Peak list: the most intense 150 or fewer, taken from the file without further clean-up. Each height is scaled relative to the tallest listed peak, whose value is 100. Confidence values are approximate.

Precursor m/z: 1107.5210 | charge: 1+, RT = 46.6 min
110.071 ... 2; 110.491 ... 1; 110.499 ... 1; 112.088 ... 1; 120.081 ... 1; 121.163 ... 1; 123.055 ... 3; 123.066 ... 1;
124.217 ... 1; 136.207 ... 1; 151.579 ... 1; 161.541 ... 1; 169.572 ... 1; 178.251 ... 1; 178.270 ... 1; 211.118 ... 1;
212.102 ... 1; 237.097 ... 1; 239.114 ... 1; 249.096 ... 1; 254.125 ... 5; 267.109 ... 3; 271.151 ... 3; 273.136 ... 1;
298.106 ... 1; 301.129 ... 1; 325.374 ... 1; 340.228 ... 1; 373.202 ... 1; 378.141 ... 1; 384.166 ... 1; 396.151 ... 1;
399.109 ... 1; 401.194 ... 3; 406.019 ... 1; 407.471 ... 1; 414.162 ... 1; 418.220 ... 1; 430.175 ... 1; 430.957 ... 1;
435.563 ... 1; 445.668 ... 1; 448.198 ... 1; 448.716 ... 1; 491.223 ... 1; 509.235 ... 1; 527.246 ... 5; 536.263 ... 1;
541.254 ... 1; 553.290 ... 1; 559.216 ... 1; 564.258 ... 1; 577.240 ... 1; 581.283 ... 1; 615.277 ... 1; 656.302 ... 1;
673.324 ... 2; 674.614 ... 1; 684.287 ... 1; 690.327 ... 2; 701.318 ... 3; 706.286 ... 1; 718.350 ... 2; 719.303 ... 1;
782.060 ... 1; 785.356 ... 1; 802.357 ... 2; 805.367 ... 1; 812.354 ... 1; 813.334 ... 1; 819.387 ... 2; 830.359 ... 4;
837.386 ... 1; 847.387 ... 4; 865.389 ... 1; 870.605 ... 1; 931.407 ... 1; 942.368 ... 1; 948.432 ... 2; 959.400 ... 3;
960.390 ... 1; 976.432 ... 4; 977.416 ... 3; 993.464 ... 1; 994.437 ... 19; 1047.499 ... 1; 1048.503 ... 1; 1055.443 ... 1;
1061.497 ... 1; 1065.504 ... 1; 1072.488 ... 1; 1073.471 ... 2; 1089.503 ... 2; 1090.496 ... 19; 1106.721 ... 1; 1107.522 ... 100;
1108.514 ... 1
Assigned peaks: 1107.52 -> precursor; 1090.50 -> precursor-NH3; 527.25 -> y4; 976.43 -> b7; 830.36 -> b6-NH3; 847.39 -> b6; 959.40 -> b7-NH3; 701.32 -> b5-NH3; 271.15 -> b2; 267.11 -> int. HE; 948.43 -> a7; 819.39 -> a6; 110.07 -> immonium H; 1089.50 -> precursor-H2O; 718.35 -> b5; 301.13 -> int. YH; 564.26 -> b4-NH3; 418.22 -> b3; 396.15 -> int. HEE; 553.29 -> a4; 581.28 -> b4; 837.39 -> y6; 430.18 -> int. YHE; 448.20 -> int. FYH; 993.46 -> y7; 577.24 -> int. FYHE; 509.24 -> y4-H2O; 559.22 -> int. YHEE; 273.14 -> int. YH-CO; 378.14 -> int. HEE-H2O; 239.11 -> int. HE-CO; 120.08 -> immonium F; 112.09 -> immonium R-NH3
Peptide matches:
1. NRFYHEEL (0.99)
Mods: none
Molecular formula: C50H70N14O15
Monoisotopic mass: 1106.5145 Da
Backbone bonds with an ion: 7 of 7
Precursor neutral mass: 1106.514 Da

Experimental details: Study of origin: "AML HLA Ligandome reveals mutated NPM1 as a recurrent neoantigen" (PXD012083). The sample is from Homo sapiens. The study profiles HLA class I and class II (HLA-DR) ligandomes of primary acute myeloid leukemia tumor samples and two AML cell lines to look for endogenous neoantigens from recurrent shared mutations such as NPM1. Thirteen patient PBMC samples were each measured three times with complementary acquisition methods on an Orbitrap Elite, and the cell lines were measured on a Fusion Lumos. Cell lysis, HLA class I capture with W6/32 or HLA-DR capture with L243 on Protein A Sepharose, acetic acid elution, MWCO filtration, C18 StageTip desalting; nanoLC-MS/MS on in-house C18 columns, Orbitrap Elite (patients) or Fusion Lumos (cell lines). The peptides went into the measurement without being digested by a protease. Dissociation method: HCD.